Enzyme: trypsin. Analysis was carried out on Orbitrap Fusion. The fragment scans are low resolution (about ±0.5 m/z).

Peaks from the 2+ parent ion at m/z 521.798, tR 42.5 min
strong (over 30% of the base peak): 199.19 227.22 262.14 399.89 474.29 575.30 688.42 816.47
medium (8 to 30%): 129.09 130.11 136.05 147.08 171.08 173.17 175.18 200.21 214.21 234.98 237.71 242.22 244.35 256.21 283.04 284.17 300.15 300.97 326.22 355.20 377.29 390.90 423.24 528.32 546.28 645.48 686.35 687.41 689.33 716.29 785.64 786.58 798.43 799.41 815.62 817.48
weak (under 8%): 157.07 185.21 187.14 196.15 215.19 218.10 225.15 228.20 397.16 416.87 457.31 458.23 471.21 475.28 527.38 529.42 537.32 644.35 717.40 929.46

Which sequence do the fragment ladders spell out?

Since the precursor at m/z 521.798 has charge 2+, its neutral mass is 1041.581 Da.

y ions read from the C-terminal end; the starting point is water plus a proton (19.018):
y1 175.18: +156.16 = R
y2 262.14: +86.96 = S
y3 377.29: +115.15 = D
y4 474.29: +97.00 = P
y5 575.30: +101.01 = T
y6 688.42: +113.12 = L/I
y7 816.47: +128.05 = K/Q
y8 929.46: +112.99 = L/I
The last y ion falls 113.13 short of MH+, which corresponds to L/I

Here is the b series, read from the N-terminus and starting from a proton (1.007):
b2 227.22: +226.21 = possibly E + P, or L/I + L/I
b3 355.20: +127.98 = K/Q

The match is the peptide ILQLTPDSR. Its calculated mass is 1041.582 Da. The masses do not tell L from I or K from Q, so that choice is not read from the ladders.

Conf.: very strong
Assigned peaks: 157.07 (y1-18), 175.18 (y1), 199.19 (a2), 227.22 (b2), 237.71 (y4^2), 262.14 (y2), 355.20 (b3), 377.29 (y3), 399.89 (y7-18^2), 457.31 (y4-17), 474.29 (y4), 475.28 (y4+i), 575.30 (y5), 688.42 (y6), 689.33 (y6+i), 798.43 (y7-18), 799.41 (y7-17), 816.47 (y7), 817.48 (y7+i), 929.46 (y8)